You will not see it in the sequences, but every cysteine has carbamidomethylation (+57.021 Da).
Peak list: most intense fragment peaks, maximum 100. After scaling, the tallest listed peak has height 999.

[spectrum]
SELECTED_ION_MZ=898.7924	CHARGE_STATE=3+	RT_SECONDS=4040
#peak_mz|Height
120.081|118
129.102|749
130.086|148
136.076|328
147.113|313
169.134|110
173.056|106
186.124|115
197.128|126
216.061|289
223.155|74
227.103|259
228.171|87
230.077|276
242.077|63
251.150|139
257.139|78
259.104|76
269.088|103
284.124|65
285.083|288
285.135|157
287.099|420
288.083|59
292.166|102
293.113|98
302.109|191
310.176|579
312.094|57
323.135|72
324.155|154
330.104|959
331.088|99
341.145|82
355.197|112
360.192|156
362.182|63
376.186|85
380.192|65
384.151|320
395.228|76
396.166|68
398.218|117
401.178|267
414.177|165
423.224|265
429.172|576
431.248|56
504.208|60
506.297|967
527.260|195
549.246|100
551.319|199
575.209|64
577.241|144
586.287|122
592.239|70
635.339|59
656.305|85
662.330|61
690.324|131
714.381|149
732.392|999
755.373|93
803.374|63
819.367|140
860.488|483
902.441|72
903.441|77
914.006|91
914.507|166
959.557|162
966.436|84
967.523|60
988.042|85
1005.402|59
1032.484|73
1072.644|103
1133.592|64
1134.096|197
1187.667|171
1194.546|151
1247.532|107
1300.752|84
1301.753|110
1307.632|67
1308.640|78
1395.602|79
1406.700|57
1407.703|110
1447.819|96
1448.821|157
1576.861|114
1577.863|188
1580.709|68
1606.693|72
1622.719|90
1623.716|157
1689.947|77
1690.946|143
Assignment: (carb)-GDNVYEFHLEFLDLVKPEPVYK
Conf.: firm
PTMs: carbamylation on the N-terminus
Calculated mass: 2693.3377 Da
Error: +6.5 ppm
Explained intensity: 75%
Bonds covered: 18 of 21
Organism: Homo sapiens
Peak labels: 732.392 [y6] | 506.297 [y4] | 330.104 [b3] | 129.102 [y1-18] | 310.176 [y2] | 429.172 [b4] | 860.488 [y7] | 136.076 [imm Y] | 147.113 [y1] | 216.061 [b2] | 230.077 [int(DN)] | 401.178 [a4] | 423.224 [int(PEPV)] | 227.103 [int(PE)] | 527.260 [int(EFHL)] | 302.109 [a3] | 1577.863 [y13 isotope] | 1187.667 [y10] | 914.507 [y15^2+ isotope] | 414.177 [int(EFH)] | 959.557 [y8] | 285.135 [int(FH)] | 1623.716 [b13 isotope] | 1448.821 [y12 isotope] | 360.192 [int(PVY)] | 324.155 [int(PEP)] | 714.381 [y6-18] | 130.086 [y1-17] | 577.241 [int(YEFH)] | 1690.946 [y14 isotope] | 251.150 [int(HL)] | 197.128 [int(PV)] | 586.287 [int(PEPVY)] | 120.081 [imm F] | 398.218 [int(FHL)] | 1576.861 [y13] | 355.197 [int(KPE)] | 1301.753 [y11 isotope] | 169.134 [int(PV-28)] | 1247.532 [b10] | 1072.644 [y9] | 292.166 [y2-18] | 293.113 [int(YE)] | 1447.819 [y12] | 914.006 [y15^2+] | 1622.719 [b13] | 228.171 [int(VK)] | 376.186 [int(FLD)] | 1300.752 [y11] | 257.139 [int(FH-28)] | 1689.947 [y14] | 223.155 [int(HL-28)] | 592.239 [b5] | 396.166 [int(EFH-18)] | 380.192 [int(HLE)] | 575.209 [b5-17] | 1133.592 [y18^2+] | 362.182 [int(HLE-18)] | 635.339 [y5] | 1005.402 [b8] | 312.094 [b3-18]

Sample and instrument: Sample origin: Homo sapiens. Experimental condition: clinical group: histologically normal; time: fetal; material: testis; extract: basic reversed-phase peptide fractionation; method: basic reversed-phase fractionation, LTQ Orbitrap Elite; fraction: 19. Digestion enzyme: trypsin. The fragmentation method was HCD.